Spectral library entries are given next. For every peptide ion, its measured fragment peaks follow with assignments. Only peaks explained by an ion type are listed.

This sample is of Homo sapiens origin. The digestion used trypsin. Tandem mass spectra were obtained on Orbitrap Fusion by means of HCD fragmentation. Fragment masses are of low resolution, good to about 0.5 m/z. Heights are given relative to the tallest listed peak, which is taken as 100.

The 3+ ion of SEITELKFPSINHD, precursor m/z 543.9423
189.10	86 "a2"
217.10	92 "b2"
271.11	28 "y2"
341.72	23 "y6++"
368.23	9 "y3-NH3"
385.12	20 "y3"
472.24	7 "y12+++"
479.38	13 "y8++"
498.24	10 "y4"
535.67	12 "y9++"
585.32	23 "y5"
591.48	17 "y10-H2O++"
651.04	68 "y11++"
665.28	17 "y6-NH3"
682.36	100 "y6"
683.33	34 "y6 isotope"
707.57	45 "y12++"
812.36	11 "y7-NH3"
829.40	62 "y7"
830.39	23 "y7 isotope"
957.50	20 "y8"
958.43	12 "y8 isotope"
1070.55	12 "y9"
How sure: 99%